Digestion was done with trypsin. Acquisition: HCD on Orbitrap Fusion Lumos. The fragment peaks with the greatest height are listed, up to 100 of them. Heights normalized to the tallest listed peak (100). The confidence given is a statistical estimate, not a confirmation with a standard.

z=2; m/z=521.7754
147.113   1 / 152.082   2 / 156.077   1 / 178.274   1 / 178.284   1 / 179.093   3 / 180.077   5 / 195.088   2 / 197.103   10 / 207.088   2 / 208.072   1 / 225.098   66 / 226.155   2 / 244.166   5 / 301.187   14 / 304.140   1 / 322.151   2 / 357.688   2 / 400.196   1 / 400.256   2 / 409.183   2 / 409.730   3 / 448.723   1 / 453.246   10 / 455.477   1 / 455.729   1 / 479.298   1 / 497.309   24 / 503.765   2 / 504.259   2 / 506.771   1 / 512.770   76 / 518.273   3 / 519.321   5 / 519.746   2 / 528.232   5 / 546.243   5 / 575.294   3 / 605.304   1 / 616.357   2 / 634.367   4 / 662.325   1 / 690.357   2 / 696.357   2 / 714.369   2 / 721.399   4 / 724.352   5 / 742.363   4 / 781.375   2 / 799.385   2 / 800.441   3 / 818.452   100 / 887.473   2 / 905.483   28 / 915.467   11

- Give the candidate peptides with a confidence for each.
  HSPSHPVGPK
Match confidence: confident

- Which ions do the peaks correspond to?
  y1 147.11; y2 244.17; y3 301.19; y4 400.26; y5 497.31; y6 634.37; y7 721.40; y8 818.45; y8++ 409.73; y9 905.48; y9++ 453.25; b2 225.10; b3 322.15; b4 409.18; b5 546.24; b7 742.36; b8 799.39; b8++ 400.20; b9++ 448.72; y2-H2O 226.16; y8-H2O 800.44; y9-H2O 887.47; b2-H2O 207.09; b3-H2O 304.14; b5-H2O 528.23; b7-H2O 724.35; b8-H2O 781.38; a2 197.10; a7 714.37; parent-H2O++ 512.77; int(PSHPV) 518.27; int(PSHPVG) 575.29

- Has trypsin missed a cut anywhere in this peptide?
  None.

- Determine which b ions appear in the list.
  b2, b3, b4, b5, b7, b8 and b9.